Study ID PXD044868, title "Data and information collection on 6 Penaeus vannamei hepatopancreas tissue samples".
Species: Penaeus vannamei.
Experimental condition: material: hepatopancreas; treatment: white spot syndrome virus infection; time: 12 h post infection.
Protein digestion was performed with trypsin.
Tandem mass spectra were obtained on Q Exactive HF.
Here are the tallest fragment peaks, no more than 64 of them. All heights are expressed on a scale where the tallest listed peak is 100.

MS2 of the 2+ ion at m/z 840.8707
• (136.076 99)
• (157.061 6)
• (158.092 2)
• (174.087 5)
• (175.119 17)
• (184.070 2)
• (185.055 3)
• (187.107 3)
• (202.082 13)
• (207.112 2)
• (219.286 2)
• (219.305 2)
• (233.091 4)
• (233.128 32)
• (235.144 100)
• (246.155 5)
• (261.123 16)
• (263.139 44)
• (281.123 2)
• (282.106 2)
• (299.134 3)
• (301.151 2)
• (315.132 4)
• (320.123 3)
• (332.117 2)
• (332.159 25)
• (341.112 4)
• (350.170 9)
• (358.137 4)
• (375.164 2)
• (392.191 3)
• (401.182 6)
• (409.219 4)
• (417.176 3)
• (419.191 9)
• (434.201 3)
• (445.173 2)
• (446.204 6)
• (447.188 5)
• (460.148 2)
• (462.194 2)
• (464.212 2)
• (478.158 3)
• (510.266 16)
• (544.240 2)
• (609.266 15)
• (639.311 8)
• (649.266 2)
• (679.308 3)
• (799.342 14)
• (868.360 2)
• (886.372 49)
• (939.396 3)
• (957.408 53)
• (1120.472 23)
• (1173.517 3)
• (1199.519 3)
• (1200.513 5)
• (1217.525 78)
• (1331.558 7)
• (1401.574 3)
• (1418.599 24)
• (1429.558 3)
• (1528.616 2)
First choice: YVSNPYASC[Carbamidomethyl]ETYAR (99%)
Elemental formula: C73H105N19O25S
Calculated monoisotopic mass: 1679.7250 Da
Share of listed intensity explained: 91%
Backbone bonds with an ion: 12 of 13
Protein: lysozyme (C7M84_005192, Q20AT0)
Taxon: Penaeus vannamei
Residues the ladder does not order: Y1-V2
Fragment annotation:
Imm-Y: 136.08
y1-NH3: 158.09
int. SN-CO: 174.09
y1: 175.12
int. SN-H2O: 184.07
int. VS: 187.11
int. SN: 202.08
int. PY-CO: 233.13
a2: 235.14
y2: 246.16
int. PY: 261.12
b2: 263.14
int. SNP-H2O: 281.12
int. SNP: 299.13
int. VSN: 301.15
b3-H2O: 332.16
b3: 350.17
int. NPY: 375.16
y3-NH3: 392.19
y3: 409.22
int. PYAS: 419.19
b4-H2O: 446.20
b4-NH3: 447.19
b4: 464.21
int. SC[Carbamidomethyl]ET: 478.16
y4: 510.27
b5-NH3: 544.24
y10(2+): 609.27
y5: 639.31
y6: 799.34
y7-H2O: 868.36
y7: 886.37
y8-H2O: 939.40
y8: 957.41
y9: 1120.47
y10-H2O: 1199.52
y10: 1217.53
y11: 1331.56
y12-NH3: 1401.57
y12: 1418.60